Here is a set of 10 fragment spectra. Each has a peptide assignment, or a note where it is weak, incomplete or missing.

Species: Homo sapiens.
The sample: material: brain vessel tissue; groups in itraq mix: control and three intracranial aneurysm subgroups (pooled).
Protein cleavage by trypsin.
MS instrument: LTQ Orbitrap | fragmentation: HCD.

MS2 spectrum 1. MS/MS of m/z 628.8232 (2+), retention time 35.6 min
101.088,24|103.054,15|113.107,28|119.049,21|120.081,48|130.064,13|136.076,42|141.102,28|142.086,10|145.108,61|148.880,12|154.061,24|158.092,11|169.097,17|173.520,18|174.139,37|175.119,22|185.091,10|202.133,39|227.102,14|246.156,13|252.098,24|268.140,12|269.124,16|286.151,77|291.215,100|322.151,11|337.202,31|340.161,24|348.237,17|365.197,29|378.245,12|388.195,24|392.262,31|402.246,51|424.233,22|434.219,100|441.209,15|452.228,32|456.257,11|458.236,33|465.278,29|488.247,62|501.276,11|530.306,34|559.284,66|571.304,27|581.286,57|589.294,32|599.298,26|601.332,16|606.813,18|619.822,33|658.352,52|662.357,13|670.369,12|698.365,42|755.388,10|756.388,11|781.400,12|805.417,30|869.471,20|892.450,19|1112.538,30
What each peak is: 175.119: y1+; 286.151: y2+; 458.236: y4+; 559.284: y5+; 658.352: y6+; 805.417: y7+; 892.450: y8+; 202.133: b1+; 365.197: b2+; 452.228: b3+; 599.298: b4+; 698.365: b5+; 158.092: y1-NH3+; 268.140: y2-H2O+; 269.124: y2-NH3+; 340.161: y3-NH3+; 441.209: y4-NH3+; 434.219: b3-H2O+; 581.286: b4-H2O+; 781.400: b6-H2O+; 174.139: a1+; 337.202: a2+; 424.233: a3+; 571.304: a4+; 670.369: a5+; 619.822: parent-H2O++; 120.081: immonium F; 136.076: immonium Y; 145.108: tag ion
Leading candidate: (itraq4)-GYSFVTTAE(-h2o)R
Confidence: 90%
Error: -0.0 ppm; Order not shown by the fragments: T7-A8

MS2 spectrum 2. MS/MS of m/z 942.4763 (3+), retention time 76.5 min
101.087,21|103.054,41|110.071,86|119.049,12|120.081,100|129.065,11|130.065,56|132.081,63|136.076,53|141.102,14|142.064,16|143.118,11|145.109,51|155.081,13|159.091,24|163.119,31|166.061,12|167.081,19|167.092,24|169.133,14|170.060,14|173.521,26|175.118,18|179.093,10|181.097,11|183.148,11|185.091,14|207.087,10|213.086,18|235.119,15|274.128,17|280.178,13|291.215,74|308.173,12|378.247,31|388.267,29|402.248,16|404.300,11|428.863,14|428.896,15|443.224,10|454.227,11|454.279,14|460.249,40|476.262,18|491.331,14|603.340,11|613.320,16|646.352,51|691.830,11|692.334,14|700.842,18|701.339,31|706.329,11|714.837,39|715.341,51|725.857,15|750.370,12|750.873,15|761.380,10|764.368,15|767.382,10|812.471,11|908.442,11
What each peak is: 175.118: y1+; 460.249: y4+; 646.352: y6+; 761.380: y7+; 908.442: y8+; 308.173: b1+; 454.227: b6++; 714.837: b11++; 764.368: b12++; 443.224: y4-NH3+; 476.262: b3-H2O+; 613.320: b4-H2O+; 280.178: a1+; 110.071: immonium H; 120.081: immonium F; 136.076: immonium Y; 145.109: tag ion; 715.341: b11++ iso1
Leading candidate: (itraq4)-YVSHFETEGPHVLLYFDSVPTSR picked at isotope +1
Confidence: 90%
Order not shown by the fragments: V2-E6, T7-H11, L13-Y15, S18-V19, P20-S22

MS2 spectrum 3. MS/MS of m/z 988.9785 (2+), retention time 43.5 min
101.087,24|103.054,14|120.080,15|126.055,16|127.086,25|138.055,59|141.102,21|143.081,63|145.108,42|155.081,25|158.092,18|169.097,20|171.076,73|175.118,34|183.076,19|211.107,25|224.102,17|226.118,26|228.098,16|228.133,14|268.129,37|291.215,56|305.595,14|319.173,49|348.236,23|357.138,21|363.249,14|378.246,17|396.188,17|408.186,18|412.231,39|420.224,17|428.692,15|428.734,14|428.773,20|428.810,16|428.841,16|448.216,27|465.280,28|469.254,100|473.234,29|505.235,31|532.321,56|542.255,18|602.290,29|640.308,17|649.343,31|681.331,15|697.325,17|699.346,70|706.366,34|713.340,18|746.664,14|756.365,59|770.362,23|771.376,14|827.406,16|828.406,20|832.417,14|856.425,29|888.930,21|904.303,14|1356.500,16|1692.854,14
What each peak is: 175.118: y1+; 319.173: y3+; 448.216: y4+; 505.235: y5+; 602.290: y6+; 699.346: y7+; 756.365: y8+; 827.406: y9+; 412.231: b3+; 469.254: b4+; 713.340: b6+; 770.362: b7+; 158.092: y1-NH3+; 681.331: y7-H2O+; 697.325: y15-H2O++; 649.343: b6-CH4SO+; 706.366: b7-CH4SO+; 226.118: internal AGP; 268.129: internal PP(ox)G; 145.108: tag ion
Leading candidate: (itraq4)-GPP(ox)GPM(ox)GPP(ox)GLAGPPGESGR
Confidence: 50%
Alternative assignments: (itraq4)-GPP(ox)GP(ox)MGPP(ox)GLAGPPGESGR [15%]
Localization is not certain.

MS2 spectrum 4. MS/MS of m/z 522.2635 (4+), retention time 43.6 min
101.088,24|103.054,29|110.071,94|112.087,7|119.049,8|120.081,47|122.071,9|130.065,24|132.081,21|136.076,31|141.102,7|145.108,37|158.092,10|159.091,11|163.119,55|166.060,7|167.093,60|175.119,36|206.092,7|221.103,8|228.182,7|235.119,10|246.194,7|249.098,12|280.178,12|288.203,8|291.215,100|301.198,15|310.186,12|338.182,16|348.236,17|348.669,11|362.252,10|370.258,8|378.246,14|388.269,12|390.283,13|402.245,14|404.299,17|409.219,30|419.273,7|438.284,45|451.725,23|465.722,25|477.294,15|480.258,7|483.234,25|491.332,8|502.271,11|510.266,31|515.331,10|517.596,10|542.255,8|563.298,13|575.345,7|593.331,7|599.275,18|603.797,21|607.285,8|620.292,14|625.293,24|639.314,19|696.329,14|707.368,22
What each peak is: 175.119: y1+; 338.182: y2+; 409.219: y3+; 510.266: y4+; 625.293: y5+; 599.275: b3+; 696.329: b4+; 348.669: b4++; 465.722: b6++; 603.797: b8++; 639.314: b9++; 158.092: y1-NH3+; 607.285: y5-H2O+; 110.071: immonium H; 112.087: immonium R-NH3; 136.076: immonium Y; 145.108: tag ion
Leading candidate: (itraq4)-H(cam)EMPPHIYAIADTAYR
Confidence: 50%
Alternative assignments: (itraq4)-HE(cam)MPPHIYAIADTAYR [15%]; (itraq4)-HEM(cam)PPHIYAIADTAYR [5%]
Localization is not certain.

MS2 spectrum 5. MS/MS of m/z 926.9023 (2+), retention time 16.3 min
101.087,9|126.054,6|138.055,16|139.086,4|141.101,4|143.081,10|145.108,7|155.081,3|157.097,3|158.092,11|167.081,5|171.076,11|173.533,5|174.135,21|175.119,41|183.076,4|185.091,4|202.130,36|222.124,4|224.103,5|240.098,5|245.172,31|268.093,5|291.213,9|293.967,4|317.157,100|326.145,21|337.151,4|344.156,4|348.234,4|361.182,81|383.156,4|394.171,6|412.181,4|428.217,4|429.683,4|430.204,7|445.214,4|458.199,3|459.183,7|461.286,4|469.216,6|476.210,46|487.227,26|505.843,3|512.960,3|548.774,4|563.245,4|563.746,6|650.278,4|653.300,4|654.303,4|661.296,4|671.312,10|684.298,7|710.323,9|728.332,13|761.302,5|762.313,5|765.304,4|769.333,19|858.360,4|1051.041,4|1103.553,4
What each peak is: 175.119: y1+; 361.182: y3+; 476.210: y4+; 761.302: y7+; 858.360: y8+; 563.245: y11++; 202.130: b1+; 317.157: b2+; 430.204: b3+; 487.227: b4+; 671.312: b6+; 728.332: b7+; 158.092: y1-NH3+; 344.156: y3-NH3+; 458.199: y4-H2O+; 459.183: y4-NH3+; 469.216: b4-H2O+; 653.300: b6-H2O+; 710.323: b7-H2O+; 174.135: a1+; 143.081: internal P(ox)G-CO; 155.081: internal GP; 157.097: internal PS-CO; 167.081: internal PS-H2O; 171.076: internal P(ox)G; 185.091: internal PS; 383.156: internal DP(ox)GP; 412.181: internal P(ox)GPSG; 145.108: tag ion
Leading candidate: (itraq4)-GDP(ox)GPSGPP(ox)GPP(ox)GDDGER
Confidence: 70%

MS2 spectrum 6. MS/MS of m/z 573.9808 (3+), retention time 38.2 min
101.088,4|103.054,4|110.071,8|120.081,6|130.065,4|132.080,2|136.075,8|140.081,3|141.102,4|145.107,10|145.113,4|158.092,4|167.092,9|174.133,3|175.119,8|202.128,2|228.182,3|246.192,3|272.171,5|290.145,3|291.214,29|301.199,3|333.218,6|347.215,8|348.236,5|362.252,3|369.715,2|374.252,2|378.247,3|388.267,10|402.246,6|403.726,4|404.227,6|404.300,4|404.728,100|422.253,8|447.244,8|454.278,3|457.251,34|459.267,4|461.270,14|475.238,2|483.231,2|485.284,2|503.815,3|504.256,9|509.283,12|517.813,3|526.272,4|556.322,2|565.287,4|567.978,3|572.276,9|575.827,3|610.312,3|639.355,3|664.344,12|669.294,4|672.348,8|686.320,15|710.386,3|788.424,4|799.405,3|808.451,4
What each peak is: 175.119: y1+; 272.171: y2+; 457.251: y4+; 572.276: y5+; 686.320: y6+; 799.405: y7+; 347.215: b3++; 808.451: b4+; 404.728: b4++; 461.270: b5++; 517.813: b6++; 158.092: y1-NH3+; 669.294: y6-NH3+; 567.978: parent-H2O+++; 374.252: internal K(itraq4)E-CO; 402.246: internal K(itraq4)E; 120.081: immonium F
Leading candidate: (itraq4)-FK(itraq4)EDLLNN(deam)GQPR
Confidence: 99%
Error: +0.6 ppm; Order not shown by the fragments: F1-E3, G9-Q10

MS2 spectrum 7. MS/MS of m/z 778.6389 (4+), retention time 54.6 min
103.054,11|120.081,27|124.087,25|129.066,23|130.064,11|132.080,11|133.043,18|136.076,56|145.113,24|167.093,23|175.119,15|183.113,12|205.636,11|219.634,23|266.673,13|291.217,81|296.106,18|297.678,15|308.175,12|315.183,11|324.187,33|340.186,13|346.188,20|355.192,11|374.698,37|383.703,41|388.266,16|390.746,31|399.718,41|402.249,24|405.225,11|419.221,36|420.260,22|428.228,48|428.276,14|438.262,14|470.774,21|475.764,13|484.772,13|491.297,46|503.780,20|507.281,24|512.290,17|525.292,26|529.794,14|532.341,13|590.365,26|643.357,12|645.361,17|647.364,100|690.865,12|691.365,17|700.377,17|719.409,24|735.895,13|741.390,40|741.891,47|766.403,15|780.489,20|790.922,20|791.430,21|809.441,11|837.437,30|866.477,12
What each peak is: 175.119: y1+; 780.489: y5+; 390.746: y5++; 512.290: y7++; 690.865: y10++; 741.390: y11++; 790.922: y12++; 438.262: b2+; 219.634: b2++; 525.292: b3+; 355.192: b5++; 766.403: b6+; 383.703: b6++; 837.437: b7+; 419.221: b7++; 475.764: b8++; 503.780: y7-NH3++; 507.281: b3-H2O+; 691.365: b5-H2O+; 346.188: b5-H2O++; 374.698: b6-H2O++; 809.441: a7+; 133.043: immonium C(cam); 136.076: immonium Y; 741.891: y11++ iso1; 791.430: y12++ iso1
Leading candidate: (itraq4)-VH(cam)SPSGALEEC(cam)YVTEIDQDK(itraq4)YAVR
Confidence: 75%

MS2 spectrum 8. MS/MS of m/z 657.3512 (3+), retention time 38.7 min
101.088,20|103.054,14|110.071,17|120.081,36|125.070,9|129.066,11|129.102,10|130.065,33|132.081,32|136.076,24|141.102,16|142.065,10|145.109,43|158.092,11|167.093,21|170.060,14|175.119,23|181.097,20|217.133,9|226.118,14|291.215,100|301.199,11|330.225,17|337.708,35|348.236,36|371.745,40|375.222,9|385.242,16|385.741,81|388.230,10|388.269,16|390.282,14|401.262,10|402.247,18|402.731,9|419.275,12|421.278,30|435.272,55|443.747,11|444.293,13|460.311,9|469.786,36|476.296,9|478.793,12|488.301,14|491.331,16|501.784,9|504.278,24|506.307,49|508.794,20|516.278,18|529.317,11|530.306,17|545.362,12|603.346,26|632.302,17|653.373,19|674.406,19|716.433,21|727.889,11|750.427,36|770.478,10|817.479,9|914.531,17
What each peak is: 291.215: y1+; 348.236: y2+; 435.272: y3+; 506.307: y4+; 653.373: y5+; 750.427: y6+; 674.406: b4+; 337.708: b4++; 330.225: y2-H2O+; 443.747: b6-H2O++; 120.081: immonium F; 145.109: tag ion
Leading candidate: (itraq4)-K(itraq4)AADETWEPFASGK(itraq4) picked at isotope +1
Confidence: 99%
Order not shown by the fragments: K1-D4, E5-E8

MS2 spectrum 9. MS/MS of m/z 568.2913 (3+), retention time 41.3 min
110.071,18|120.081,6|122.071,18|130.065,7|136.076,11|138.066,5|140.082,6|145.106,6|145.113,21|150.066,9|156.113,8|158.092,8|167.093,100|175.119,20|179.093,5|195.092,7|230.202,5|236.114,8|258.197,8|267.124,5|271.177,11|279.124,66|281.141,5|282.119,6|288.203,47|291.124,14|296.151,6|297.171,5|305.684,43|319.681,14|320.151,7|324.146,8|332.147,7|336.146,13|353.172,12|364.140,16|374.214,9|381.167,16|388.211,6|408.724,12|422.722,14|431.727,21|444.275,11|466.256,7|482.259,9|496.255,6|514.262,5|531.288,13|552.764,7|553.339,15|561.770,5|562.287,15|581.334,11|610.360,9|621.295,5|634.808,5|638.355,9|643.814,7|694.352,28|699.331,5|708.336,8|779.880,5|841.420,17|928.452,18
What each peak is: 175.119: y1+; 288.203: y2+; 531.288: y4+; 694.352: y5+; 841.420: y6+; 928.452: y7+; 561.770: y8++; 258.197: b1+; 444.275: b2+; 581.334: b3+; 388.211: b4++; 431.727: b5++; 643.814: b8++; 708.336: b9++; 158.092: y1-NH3+; 271.177: y2-NH3+; 514.262: y4-NH3+; 552.764: y8-H2O++; 621.295: y9-H2O++; 422.722: b5-H2O++; 496.255: b6-H2O++; 634.808: b8-H2O++; 699.331: b9-H2O++; 553.339: a3+; 562.287: parent-H2O+++; 282.119: internal H(cam)S; 296.151: internal WH-CO; 324.146: internal WH; 332.147: internal HH(cam); 110.071: immonium H; 120.081: immonium F; 136.076: immonium Y
Leading candidate: (itraq4)-IWHH(cam)SFYNELR
Confidence: 45%
Alternative assignments: (itraq4)-IWH(cam)HSFYNELR [30%]
Localization is not certain.

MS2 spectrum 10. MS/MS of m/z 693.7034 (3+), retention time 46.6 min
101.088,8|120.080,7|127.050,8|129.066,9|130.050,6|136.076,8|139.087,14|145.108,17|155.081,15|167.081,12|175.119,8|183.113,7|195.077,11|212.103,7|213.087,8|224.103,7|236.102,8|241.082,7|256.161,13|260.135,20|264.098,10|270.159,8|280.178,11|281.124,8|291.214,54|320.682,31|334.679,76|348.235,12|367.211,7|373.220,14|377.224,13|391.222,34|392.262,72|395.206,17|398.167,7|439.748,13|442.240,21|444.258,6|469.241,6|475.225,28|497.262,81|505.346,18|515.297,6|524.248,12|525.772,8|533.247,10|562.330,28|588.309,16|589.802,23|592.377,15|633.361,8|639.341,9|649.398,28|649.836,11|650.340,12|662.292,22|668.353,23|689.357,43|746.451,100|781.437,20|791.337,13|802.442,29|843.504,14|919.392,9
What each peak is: 291.214: y1+; 392.262: y2+; 505.346: y3+; 592.377: y4+; 649.398: y5+; 746.451: y6+; 260.135: b1+; 373.220: b2+; 533.247: b3+; 662.292: b4+; 791.337: b5+; 919.392: b6+; 145.108: tag ion
Leading candidate: (itraq4)-DIC(cam)EEQVNSLPGSITK(itraq4) picked at isotope +1
Confidence: 80%
Alternative assignments: (itraq4)-DIC(cam)EEQVN(deam)SLPGSITK(itraq4) [5%]
Either deamidation, or the instrument picked a heavier isotope.